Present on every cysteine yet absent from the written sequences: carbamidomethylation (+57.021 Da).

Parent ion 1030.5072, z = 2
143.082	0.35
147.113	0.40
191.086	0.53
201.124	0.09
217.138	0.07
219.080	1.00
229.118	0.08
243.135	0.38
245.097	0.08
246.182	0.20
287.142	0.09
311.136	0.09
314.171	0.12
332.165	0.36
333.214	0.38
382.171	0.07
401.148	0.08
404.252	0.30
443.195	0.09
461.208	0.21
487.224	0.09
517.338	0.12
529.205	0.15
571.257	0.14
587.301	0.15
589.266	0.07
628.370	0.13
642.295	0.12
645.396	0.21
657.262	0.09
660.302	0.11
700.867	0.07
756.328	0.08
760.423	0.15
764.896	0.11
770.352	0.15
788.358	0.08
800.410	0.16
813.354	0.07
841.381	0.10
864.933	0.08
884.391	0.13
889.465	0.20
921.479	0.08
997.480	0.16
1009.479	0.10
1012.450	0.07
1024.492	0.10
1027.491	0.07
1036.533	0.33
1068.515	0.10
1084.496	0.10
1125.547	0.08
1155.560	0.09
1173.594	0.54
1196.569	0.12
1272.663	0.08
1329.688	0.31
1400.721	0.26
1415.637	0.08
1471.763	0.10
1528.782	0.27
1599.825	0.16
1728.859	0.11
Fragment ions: 147.11 (y1) | 246.18 (y2) | 333.21 (y3) | 404.25 (y4) | 517.34 (y5) | 645.40 (y6) | 760.42 (y7) | 889.47 (y8) | 1036.53 (y9) | 1173.59 (y10) | 587.30 (y10^2) | 1272.66 (y11) | 1329.69 (y12) | 1400.72 (y13) | 700.87 (y13^2) | 1471.76 (y14) | 1528.78 (y15) | 764.90 (y15^2) | 1599.83 (y16) | 800.41 (y16^2) | 1728.86 (y17) | 864.93 (y17^2) | 921.48 (y18^2) | 219.08 (b2) | 332.17 (b3) | 461.21 (b4) | 589.27 (b6) | 660.30 (b7) | 788.36 (b9) | 1024.49 (b11) | 1415.64 (b14) | 628.37 (y6-17) | 443.20 (b4-18) | 571.26 (b6-18) | 642.30 (b7-18) | 770.35 (b9-18) | 191.09 (a2) | 143.08 (AA internal) | 243.14 (IE internal) | 314.17 (IEA internal) | 529.21 (HFED internal)
Candidate peptides: {"SMIEAGAAGVHFEDQLASVK": "99%"}
Monoisotopic mass: 2059.0044 Da | Mass error: -2.2 ppm | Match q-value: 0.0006 | Measured neutral mass: 2059.000 Da | Order not fixed by the main ion series: S1-M2

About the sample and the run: Proteolysis: trypsin. Note that the data were acquired on Q Exactive with HCD fragmentation.